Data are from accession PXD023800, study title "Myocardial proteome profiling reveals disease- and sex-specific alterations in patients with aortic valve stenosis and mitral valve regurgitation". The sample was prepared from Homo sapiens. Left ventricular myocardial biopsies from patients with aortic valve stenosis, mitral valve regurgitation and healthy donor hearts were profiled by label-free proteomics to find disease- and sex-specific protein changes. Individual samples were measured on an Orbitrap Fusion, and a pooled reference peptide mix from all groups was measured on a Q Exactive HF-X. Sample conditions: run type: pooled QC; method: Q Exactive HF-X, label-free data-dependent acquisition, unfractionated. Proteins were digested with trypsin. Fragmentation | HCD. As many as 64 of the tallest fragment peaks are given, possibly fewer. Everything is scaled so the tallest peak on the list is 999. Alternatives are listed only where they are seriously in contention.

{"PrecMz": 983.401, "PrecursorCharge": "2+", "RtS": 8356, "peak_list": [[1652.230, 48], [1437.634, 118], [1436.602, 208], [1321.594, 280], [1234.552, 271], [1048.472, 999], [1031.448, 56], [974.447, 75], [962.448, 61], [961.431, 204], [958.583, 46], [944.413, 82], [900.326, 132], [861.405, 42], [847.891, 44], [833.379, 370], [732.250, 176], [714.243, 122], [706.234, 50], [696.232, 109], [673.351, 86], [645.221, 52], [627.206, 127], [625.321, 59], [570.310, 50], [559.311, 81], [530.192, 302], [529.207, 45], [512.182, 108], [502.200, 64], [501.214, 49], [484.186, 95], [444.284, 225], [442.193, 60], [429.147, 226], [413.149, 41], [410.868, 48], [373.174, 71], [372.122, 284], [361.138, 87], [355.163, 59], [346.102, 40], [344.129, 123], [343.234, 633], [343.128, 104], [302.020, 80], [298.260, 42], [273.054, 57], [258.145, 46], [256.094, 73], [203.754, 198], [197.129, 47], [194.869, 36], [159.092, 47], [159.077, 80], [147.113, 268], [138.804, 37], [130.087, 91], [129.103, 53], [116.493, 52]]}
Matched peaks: 147.113: y1 | 343.234: y3 | 444.284: y4 | 559.311: y5 | 673.351: y6 | 833.379: y7 | 1048.472: y9 | 1234.552: y10 | 1321.594: y11 | 1436.602: y12 | 273.054: b2 | 372.122: b3 | 429.147: b4 | 530.192: b5 | 645.221: b6 | 732.250: b7 | 129.103: y1-H2O | 130.087: y1-NH3 | 944.413: y8-NH3 | 1031.448: y9-NH3 | 512.182: b5-H2O | 627.206: b6-H2O | 714.243: b7-H2O | 900.326: b8-H2O | 344.129: a3 | 502.200: a5 | 159.077: internal GT | 197.129: internal PV | 258.145: internal VGT | 361.138: internal GTDS | 373.174: internal VGTD | 159.092: Imm-W
Proposed peptide: C[Pyro-carbamidomethyl]EVGTDSWSQC[Carbamidomethyl]NDTPVK
Conf.: 75%